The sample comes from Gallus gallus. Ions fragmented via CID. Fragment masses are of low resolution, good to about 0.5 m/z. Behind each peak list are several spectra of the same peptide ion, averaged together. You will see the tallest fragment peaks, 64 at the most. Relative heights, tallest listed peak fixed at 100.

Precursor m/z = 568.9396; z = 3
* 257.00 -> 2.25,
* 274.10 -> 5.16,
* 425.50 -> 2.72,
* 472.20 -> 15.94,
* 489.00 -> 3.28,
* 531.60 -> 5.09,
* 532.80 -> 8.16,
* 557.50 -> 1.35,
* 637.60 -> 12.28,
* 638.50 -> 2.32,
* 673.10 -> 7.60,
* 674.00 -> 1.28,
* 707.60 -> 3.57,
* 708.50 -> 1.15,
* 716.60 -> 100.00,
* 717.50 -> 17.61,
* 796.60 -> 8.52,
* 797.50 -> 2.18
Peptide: LC(cam)SAPAEEREVGQMK
Reliability: 90%
Formula: C69H117N21O25S2 | Theoretical neutral mass: 1703.7971 Da | Residues whose order the peaks leave open: P5-E7, E8-K15
Ions assigned:
  274.10 b2
  425.50 y11^3
  489.00 y8^2
  531.60 y14^3
  637.60 y11^2
  673.10 y12^2
  716.60 y13^2
  796.60 y14^2